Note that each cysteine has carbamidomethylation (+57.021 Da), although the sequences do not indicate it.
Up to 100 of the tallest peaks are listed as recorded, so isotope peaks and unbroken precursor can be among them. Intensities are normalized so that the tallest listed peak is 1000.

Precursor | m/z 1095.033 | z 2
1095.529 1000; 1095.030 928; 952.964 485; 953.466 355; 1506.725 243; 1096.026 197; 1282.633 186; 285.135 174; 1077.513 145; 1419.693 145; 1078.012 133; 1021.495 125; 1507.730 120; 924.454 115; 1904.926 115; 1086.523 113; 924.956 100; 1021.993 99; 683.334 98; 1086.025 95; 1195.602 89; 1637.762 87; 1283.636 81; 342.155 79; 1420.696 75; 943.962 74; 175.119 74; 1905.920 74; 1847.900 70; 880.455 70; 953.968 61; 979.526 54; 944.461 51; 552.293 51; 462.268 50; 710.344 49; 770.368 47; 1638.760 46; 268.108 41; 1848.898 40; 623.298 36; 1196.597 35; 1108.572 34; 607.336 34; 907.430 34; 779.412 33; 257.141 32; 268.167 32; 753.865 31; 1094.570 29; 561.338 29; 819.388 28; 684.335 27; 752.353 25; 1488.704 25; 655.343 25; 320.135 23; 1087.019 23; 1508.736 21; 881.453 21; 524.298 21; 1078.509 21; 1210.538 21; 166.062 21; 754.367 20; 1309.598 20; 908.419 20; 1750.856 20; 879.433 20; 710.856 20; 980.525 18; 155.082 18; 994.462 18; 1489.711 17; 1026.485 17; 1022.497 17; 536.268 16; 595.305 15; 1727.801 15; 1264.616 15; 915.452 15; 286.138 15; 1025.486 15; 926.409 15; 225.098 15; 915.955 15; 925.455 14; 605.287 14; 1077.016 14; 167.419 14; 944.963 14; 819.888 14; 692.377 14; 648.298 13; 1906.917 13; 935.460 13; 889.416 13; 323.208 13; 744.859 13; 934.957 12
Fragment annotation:
155.08 → GP internal
175.12 → y1
225.10 → SH internal
257.14 → a2
268.17 → GPL internal
285.14 → b2
286.14 → b2 M+1
342.16 → b3
462.27 → y4
524.30 → a5
552.29 → b5
561.34 → y5
655.34 → a6
683.33 → b6
684.34 → b6 M+1
692.38 → y6
710.34 → y13++
744.86 → y14-H2O++
752.35 → b7-H2O
753.87 → y14++
754.37 → y14++ M+1
770.37 → b7
779.41 → y7
819.39 → y15++
819.89 → y15++ M+1
879.43 → a8
880.46 → y8
881.45 → y8 M+1
889.42 → b8-H2O
907.43 → b8
915.45 → y17-H2O++
915.96 → y17-H2O++ M+1
924.45 → y17++
924.96 → y17++ M+1
925.46 → y17++ M+2
943.96 → y18-H2O++
944.46 → y18-H2O++ M+1
944.96 → y18-H2O++ M+2
952.96 → y18++
953.47 → y18++ M+1
953.97 → y18++ M+2
979.53 → y9
980.53 → y9 M+1
994.46 → b9
1021.50 → y19++
1021.99 → y19++ M+1
1022.50 → y19++ M+2
1086.03 → p-H2O++
1086.52 → p-H2O++ M+1
1087.02 → p-H2O++ M+2
1095.03 → p++
1095.53 → p++ M+1
1096.03 → p++ M+2
1108.57 → y10
1195.60 → y11
1196.60 → y11 M+1
1210.54 → b11
1264.62 → y12-H2O
1282.63 → y12
1283.64 → y12 M+1
1309.60 → b12
1419.69 → y13
1420.70 → y13 M+1
1488.70 → y14-H2O
1489.71 → y14-H2O M+1
1506.73 → y14
1507.73 → y14 M+1
1508.74 → y14 M+2
1637.76 → y15
1638.76 → y15 M+1
1727.80 → b16
1750.86 → y16
1847.90 → y17
1848.90 → y17 M+1
1904.93 → y18
1905.92 → y18 M+1
1906.92 → y18 M+2
Top hit: FHGPLMSHSSEVTSMVSSIR, 0.99
Calculated mass: 2188.0405 Da
Explained intensity: 91%
Bond coverage: 17 of 19
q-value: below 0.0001
Protein: Vitellogenin A (VgA, A0A1L5LBJ0)
Protein positions: 312-331
Order not shown by the fragments: S17-I19

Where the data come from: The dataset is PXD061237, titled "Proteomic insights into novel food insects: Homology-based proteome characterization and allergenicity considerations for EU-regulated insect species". The sample: material: dried whole insect powder. The peptides result from digestion with trypsin. Instrument = Q Exactive HF.